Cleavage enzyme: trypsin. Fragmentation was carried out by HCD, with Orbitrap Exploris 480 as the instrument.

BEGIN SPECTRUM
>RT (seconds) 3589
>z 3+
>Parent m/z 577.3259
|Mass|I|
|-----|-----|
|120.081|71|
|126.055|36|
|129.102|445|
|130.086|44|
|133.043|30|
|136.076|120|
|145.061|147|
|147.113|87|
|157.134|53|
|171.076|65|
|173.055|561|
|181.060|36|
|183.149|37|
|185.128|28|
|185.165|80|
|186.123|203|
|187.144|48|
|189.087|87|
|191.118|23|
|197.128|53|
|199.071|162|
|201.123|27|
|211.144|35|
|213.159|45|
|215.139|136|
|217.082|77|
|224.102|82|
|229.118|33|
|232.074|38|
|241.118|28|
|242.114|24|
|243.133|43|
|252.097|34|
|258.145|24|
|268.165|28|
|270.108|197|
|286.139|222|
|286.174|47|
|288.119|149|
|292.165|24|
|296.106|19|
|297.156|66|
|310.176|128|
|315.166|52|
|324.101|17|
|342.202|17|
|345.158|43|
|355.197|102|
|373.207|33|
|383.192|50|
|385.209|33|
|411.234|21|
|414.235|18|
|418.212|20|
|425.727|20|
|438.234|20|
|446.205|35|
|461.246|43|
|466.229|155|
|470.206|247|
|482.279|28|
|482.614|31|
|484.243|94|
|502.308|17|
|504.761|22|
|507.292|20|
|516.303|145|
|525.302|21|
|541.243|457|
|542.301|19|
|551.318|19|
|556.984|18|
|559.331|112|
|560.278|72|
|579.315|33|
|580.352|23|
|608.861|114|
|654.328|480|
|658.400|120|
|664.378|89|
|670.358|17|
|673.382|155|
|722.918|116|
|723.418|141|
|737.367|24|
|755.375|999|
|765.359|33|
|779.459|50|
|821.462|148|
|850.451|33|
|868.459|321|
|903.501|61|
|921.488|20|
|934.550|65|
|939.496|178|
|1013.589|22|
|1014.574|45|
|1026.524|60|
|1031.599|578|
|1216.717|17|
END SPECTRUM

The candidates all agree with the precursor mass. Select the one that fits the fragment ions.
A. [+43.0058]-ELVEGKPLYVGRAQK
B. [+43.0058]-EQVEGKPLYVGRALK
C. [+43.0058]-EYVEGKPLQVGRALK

The answer is A.

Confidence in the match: 90%
Peak annotations: y1-18 (129.102), y1-17 (130.086), imm. Y (136.076), a1 (145.061), y1 (147.113), b1 (173.055), a2 (258.145), b2 (286.139), int EGK-18 (297.156), int EGK (315.166), int LVE (342.202), b3 (385.209), y7^2 (411.234), int VEGK (414.235), y13^3 (482.279), y13^3+i (482.614), y4 (502.308), y9^2 (516.303), y5-17 (542.301), y5 (559.331), y10^2 (580.352), y11^2 (608.861), y6 (658.400), y12-18^2 (664.378), y12^2 (673.382), y13^2 (722.918), y13^2+i (723.418), y14^2 (779.459), y7 (821.462), y8 (934.550), y9-17 (1014.574), y9 (1031.599), y11 (1216.717)